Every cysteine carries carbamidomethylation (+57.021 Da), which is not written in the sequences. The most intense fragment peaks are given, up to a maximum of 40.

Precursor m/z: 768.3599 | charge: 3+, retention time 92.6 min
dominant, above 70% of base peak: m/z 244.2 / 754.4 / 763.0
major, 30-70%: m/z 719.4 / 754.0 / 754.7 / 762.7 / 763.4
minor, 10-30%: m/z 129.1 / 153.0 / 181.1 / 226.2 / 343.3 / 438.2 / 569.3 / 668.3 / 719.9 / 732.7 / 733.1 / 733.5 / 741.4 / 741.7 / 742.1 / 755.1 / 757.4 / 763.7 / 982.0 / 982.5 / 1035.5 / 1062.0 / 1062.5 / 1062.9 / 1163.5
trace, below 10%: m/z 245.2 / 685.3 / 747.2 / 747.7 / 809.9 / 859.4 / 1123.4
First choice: [Carbamyl]-HCNMVLENVKEM[Oxidation]WTEVPK
Estimated confidence: very low
Observed mass: 2302.058 Da
Fragment annotation:
129.1 y1-H2O+
153.0 a1+
181.1 b1+
226.2 y2-H2O+
244.2 y2+
343.3 y3+
438.2 b3-NH3+
569.3 b4-NH3+
668.3 b5-NH3+
685.3 b5+
719.9 b17+++
741.4 y6-H2O+
762.7 prec-H2O+++
809.9 y13++
859.4 y14++
982.5 y16++
1035.5 y8+
1062.5 y17++
1163.5 y9+

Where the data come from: Origin (species): Homo sapiens. Proteolysis: trypsin. The instrument in this experiment was Orbitrap Fusion Lumos; ions were fragmented by HCD. Fragments were measured at unit resolution, so match them within 0.5 m/z.